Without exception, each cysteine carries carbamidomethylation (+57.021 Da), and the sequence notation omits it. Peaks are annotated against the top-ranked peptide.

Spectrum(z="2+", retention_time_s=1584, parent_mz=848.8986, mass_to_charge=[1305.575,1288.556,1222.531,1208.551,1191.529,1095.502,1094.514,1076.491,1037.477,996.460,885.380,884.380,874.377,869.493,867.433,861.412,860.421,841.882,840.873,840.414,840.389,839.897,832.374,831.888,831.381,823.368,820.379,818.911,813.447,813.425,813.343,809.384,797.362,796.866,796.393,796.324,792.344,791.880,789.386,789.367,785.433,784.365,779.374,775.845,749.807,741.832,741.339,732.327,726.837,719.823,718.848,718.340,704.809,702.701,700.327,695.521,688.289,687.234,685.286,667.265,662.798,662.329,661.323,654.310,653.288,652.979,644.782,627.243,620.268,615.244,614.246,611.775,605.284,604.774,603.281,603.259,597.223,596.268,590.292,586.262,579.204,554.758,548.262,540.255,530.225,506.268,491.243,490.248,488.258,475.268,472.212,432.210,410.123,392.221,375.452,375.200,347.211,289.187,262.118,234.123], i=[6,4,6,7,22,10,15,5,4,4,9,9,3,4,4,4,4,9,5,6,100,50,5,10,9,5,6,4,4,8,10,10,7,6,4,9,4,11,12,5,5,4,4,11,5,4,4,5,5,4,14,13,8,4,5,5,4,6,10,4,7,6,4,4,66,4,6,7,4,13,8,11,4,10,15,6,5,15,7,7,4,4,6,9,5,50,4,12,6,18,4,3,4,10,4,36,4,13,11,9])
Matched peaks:
mz,ion
234.123,a2
262.118,b2
289.187,y3
347.211,a3
375.200,b3
410.123,int. AQAD[+23.9581]
472.212,b4-NH3
475.268,y4
586.262,b5-NH3
596.268,y11-NH3++
597.223,y5-NH3
603.281,b5
604.774,y11++
614.246,y5
653.288,y12-NH3++
667.265,y6-H2O
685.286,y6
700.327,b6
718.340,y13++
791.880,y14++
796.324,y7-NH3
796.393,b7-NH3
813.343,y7
813.425,b7
839.897,prec-H2O++
840.389,prec-NH3++
867.433,b8-NH3
884.380,y8
885.380,y8 13C
1076.491,y10-H2O
1094.514,y10
1191.529,y11-NH3
1208.551,y11
1222.531,b11
1305.575,y12-NH3
Top hit: NFINNPLAQADWAAK and an aluminium ion in place of three protons (+23.958 Da), position not fixed by the fragments, 90%
Protein's organism: Homo sapiens; Observed mass: 1695.783 Da

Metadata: Taxonomy: Homo sapiens. Enzymatic digestion was performed using trypsin. Acquisition instrument: Bruker Daltonics timsTOF series.